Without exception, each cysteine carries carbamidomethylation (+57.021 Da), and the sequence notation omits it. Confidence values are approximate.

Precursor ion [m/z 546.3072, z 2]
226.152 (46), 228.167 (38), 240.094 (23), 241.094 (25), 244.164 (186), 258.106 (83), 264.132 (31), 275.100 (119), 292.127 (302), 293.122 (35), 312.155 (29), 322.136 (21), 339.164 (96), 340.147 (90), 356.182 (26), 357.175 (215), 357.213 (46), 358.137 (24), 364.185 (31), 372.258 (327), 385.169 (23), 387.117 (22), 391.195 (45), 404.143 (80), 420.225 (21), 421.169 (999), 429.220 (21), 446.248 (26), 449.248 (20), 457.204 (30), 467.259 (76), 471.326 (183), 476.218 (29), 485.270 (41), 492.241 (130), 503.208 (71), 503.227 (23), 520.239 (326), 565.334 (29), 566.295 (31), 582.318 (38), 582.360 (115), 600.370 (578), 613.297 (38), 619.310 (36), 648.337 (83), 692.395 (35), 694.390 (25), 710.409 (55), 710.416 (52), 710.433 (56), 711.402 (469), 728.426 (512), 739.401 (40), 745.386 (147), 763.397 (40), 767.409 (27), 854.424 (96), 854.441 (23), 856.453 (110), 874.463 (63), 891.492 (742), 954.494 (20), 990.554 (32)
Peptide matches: {"TVYQEVKPK": "99%"}
Mods: none; Elemental formula: C50H82N12O15; Calculated mass: 1090.6023 Da; Explained intensity: 76%; Bond coverage: 7 of 8; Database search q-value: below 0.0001; Residues whose order the peaks leave open: P8-K9
Matched peaks: y2+ (244.16), y3+ (372.26), y4+ (471.33), y5+ (600.37), y6+ (728.43), y7+ (891.49), y7++ (446.25), y8+ (990.55), b3+ (364.19), b4+ (492.24), y2-H2O+ (226.15), y5-H2O+ (582.36), y6-H2O+ (710.42), y6-NH3+ (711.40), y7-NH3+ (874.46), QE-H2O internal (240.09), QE internal (258.11), YQ-CO internal (264.13), YQ internal (292.13), QEV-H2O internal (339.16), QEV internal (357.18), EVK internal (357.21), VYQ internal (391.20), YQE internal (421.17), QEVK internal (485.27), VYQE internal (520.24)

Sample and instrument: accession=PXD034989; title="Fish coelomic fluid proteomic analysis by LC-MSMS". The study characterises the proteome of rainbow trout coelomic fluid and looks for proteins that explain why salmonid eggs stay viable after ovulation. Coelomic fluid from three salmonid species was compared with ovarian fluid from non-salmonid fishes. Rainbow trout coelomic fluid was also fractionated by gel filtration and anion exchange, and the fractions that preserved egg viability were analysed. Digestion: trypsin. Acquisition instrument: timsTOF Pro.